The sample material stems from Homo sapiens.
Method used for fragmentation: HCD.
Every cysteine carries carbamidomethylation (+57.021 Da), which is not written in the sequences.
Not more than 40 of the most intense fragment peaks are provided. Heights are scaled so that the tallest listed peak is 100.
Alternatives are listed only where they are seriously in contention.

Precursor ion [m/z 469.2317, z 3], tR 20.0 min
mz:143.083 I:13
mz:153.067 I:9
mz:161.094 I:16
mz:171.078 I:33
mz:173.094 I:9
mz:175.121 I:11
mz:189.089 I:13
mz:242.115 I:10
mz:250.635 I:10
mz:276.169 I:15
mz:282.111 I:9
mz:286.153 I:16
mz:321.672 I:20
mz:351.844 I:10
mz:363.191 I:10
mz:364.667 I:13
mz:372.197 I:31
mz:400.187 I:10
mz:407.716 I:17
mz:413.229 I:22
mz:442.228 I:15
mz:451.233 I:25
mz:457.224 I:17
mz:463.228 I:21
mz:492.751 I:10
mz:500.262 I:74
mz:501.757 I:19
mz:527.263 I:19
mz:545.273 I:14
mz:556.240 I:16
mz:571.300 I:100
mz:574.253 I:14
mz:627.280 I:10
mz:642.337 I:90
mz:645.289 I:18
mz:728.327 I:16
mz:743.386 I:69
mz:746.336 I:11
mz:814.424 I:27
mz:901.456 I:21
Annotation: {"AA internal": 143.083, "ST-CO internal": 161.094, "ST-H2O internal": 171.078, "AT internal": 173.094, "y1": 175.121, "ST internal": 189.089, "y4++": 250.635, "y2": 276.169, "y5++": 286.153, "y6++": 321.672, "y7-H2O++": 363.191, "y7++": 372.197, "y8++": 407.716, "y3": 413.229, "y9-H2O++": 442.228, "y9++": 451.233, "precursor-H2O+++": 463.228, "y10-H2O++": 492.751, "y4": 500.262, "y10++": 501.757, "y11++": 545.273, "y5": 571.300, "b6-H2O": 574.253, "y6": 642.337, "b7-H2O": 645.289, "y7": 743.386, "b8-H2O": 746.336, "y8": 814.424, "y9": 901.456}
Sequence: QSTSTSATAASHTR (prob. 99%)
Modifications: none
Formula: C54H92N20O24
Monoisotopic mass: 1404.6593 Da
Precursor error: +9.9 ppm
Explained intensity: 85%
Bonds covered: 11 of 13
Taxon: Homo sapiens